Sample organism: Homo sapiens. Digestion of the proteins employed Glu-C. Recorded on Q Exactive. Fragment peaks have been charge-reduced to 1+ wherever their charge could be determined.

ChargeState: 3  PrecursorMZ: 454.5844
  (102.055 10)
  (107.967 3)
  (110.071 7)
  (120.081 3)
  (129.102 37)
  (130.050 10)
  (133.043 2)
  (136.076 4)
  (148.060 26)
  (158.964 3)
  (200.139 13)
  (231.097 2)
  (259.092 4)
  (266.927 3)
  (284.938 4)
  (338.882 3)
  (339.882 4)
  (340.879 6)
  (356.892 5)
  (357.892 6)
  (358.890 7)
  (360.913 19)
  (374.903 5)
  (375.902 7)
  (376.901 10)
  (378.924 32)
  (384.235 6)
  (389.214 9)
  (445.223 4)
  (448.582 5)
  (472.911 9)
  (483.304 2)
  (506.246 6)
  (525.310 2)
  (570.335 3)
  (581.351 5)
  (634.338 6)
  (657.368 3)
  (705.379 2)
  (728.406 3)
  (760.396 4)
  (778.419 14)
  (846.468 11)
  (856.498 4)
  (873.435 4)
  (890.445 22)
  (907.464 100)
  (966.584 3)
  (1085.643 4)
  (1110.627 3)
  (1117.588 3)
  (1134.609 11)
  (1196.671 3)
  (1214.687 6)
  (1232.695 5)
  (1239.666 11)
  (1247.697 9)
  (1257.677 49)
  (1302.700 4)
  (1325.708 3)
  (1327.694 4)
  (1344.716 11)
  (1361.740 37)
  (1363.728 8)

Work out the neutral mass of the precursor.
In daltons, 1360.731, from (m/z − 1.00728) × 3.

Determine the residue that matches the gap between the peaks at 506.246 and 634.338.
The spacing comes out at 128.092. That corresponds to lysine (K), residue mass 128.095.

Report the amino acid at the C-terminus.
The residue is glutamate (E).

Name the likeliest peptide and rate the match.
NIRVSSAKKTEE
Est. probability: 99%

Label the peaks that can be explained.
102.06 is E immonium, 130.05 is y1-H2O, 148.06 is y1, 200.14 is a2, 259.09 is y2-H2O, 384.24 is b3, 448.58 is precursor-H2O(3+), 483.30 is b4, 506.25 is y4, 570.34 is b5, 634.34 is y5, 657.37 is b6, 705.38 is y6, 728.41 is b7, 856.50 is b8, 966.58 is b9-H2O, 1085.64 is b10, 1117.59 is y10-NH3, 1134.61 is y10, 1196.67 is b11-H2O, 1214.69 is b11, 1247.70 is y11, 1361.74 is precursor

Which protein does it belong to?
Splicing factor C9orf78 (C9orf78, Q9NZ63), residues 152 to 163.

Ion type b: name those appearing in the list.
b3, b4, b5, b6, b7, b8, b10 and b11.

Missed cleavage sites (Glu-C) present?
The chain stayed uncut after E11, which makes 1.